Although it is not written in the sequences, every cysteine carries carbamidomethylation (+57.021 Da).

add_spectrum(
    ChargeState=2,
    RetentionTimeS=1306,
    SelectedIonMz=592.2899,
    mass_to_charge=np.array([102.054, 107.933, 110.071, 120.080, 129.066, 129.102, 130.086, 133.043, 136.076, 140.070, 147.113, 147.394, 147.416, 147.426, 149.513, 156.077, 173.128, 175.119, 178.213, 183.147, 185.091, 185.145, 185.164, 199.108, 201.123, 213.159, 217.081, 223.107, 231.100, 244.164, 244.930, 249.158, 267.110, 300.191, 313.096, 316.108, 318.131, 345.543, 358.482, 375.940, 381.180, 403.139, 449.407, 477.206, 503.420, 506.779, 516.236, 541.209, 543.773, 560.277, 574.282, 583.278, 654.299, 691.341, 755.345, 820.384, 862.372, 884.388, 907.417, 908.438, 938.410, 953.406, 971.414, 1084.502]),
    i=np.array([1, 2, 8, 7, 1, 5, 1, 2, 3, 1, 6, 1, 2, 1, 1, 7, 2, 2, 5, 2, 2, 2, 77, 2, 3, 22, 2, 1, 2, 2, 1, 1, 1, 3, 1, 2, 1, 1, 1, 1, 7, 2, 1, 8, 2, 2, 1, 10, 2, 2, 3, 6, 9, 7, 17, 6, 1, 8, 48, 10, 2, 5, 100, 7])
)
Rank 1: VISETLCSM(ox)K, firm
Molecular formula: C48H86N12O18S2 | Mass error: +2.4 ppm | Share of listed intensity explained: 80% | Bond coverage: 8 of 9 | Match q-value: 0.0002 | Peptide ends: one end was not made by the enzyme
Ion assignments: imm. E (102.054), y1-H2O (129.102), y1-NH3 (130.086), imm. C(cam) (133.043), y1 (147.113), IS-CO internal (173.128), a2 (185.164), IS internal (201.123), b2 (213.159), SE internal (217.081), ET internal (231.100), b3 (300.191), SET internal (318.131), y3 (381.180), y8-H2O^2 (477.206), y4 (541.209), precursor-H2O^2 (583.278), y5 (654.299), y6-CH4SO (691.341), y6 (755.345), y7-CH4SO (820.384), y7 (884.388), y8-CH4SO (907.417), y8-H2O (953.406), y8 (971.414), y9 (1084.502)

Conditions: The instrument in this experiment was Orbitrap Fusion ETD; ions were fragmented by HCD. These are synthetic peptides, not a digest.